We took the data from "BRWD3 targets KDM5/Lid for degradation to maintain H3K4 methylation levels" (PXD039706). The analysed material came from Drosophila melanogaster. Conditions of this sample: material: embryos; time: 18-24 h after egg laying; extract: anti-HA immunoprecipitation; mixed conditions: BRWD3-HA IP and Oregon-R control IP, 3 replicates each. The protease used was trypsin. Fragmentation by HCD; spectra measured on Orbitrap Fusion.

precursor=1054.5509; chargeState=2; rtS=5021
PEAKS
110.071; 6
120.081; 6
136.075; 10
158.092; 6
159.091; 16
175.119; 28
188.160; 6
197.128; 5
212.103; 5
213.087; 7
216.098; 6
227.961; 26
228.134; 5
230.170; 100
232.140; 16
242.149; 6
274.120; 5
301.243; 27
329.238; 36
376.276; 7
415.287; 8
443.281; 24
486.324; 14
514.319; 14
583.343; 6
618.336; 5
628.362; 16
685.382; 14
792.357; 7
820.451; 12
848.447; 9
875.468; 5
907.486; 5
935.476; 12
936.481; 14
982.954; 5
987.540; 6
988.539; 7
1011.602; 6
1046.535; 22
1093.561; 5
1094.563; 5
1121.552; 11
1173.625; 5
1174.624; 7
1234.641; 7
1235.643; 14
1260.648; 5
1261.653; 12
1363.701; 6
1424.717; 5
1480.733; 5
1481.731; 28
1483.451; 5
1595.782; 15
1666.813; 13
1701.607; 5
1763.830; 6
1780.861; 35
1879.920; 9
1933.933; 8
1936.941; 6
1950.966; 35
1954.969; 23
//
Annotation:
- Y immonium, 136.08
- y1-NH3+, 158.09
- W immonium, 159.09
- y1+, 175.12
- whole tag, 230.17
- y2+, 232.14
- a1+, 301.24
- b1+, 329.24
- a2+, 415.29
- b2+, 443.28
- a3+, 486.32
- b3+, 514.32
- y5+, 618.34
- b4+, 628.36
- b5+, 685.38
- a6+, 820.45
- b6+, 848.45
- a7+, 907.49
- b7+, 935.48
- b7+ 13C, 936.48
- y8+, 987.54
- y8+ 13C, 988.54
- a8+, 1093.56
- a8+ 13C, 1094.56
- b8+, 1121.55
- y9+, 1173.63
- y9+ 13C, 1174.62
- b9+, 1234.64
- y10+, 1260.65
- y12+, 1480.73
First choice: [TMT6plex]-VNANGYSWLQQC[Carbamidomethyl]LIGR
P(correct): 0.99
Next best: none close
Molecular formula: C90[13C]4H147N26[15N]O26S | Theoretical neutral mass: 2107.0836 Da | Precursor mass error: +1.7 ppm | Explained intensity: 55% | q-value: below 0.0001 | Source protein: GH17623p (CG3364, Q7K332) | Position in protein: 114-129